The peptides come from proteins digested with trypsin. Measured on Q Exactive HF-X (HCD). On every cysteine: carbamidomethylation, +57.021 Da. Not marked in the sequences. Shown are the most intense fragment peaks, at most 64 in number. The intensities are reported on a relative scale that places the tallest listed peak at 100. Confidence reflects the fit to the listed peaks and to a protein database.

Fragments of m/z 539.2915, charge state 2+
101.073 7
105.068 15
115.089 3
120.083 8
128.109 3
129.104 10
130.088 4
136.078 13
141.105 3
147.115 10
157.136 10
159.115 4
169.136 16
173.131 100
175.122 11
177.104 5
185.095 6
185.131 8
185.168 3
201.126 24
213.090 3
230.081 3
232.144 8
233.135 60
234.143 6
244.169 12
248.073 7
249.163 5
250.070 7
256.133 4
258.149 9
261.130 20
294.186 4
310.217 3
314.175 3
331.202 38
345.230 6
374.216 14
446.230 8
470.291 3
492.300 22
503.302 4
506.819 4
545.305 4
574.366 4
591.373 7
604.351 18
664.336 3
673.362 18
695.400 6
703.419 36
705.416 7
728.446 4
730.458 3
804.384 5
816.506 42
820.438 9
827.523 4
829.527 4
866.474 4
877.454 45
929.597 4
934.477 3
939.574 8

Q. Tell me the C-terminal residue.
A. The residue is lysine (K).

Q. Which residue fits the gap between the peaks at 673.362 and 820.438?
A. The observed gap, 147.076, agrees with the residue mass of phenylalanine (F), 147.068.

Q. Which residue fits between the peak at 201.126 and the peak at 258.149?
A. Measured gap 57.023 versus residue mass 57.021: a match to glycine (G).

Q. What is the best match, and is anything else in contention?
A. TVGFGAVDPSK - secure, 99%

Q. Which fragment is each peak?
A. 147.115 = y1, 331.202 = y3, 446.230 = y4, 545.305 = y5, 673.362 = y7, 820.438 = y8, 877.454 = y9, 201.126 = b2, 258.149 = b3, 129.104 = y1-H2O, 130.088 = y1-NH3, 314.175 = y3-NH3, 173.131 = a2, 120.083 = immonium F
Probable co-eluting peptide: GSNDNVFLGR, 2+, precursor 539.78. Ions: 175.122 = y1, 232.144 = y2, 345.230 = y3, 492.300 = y4, 591.373 = y5, 705.416 = y6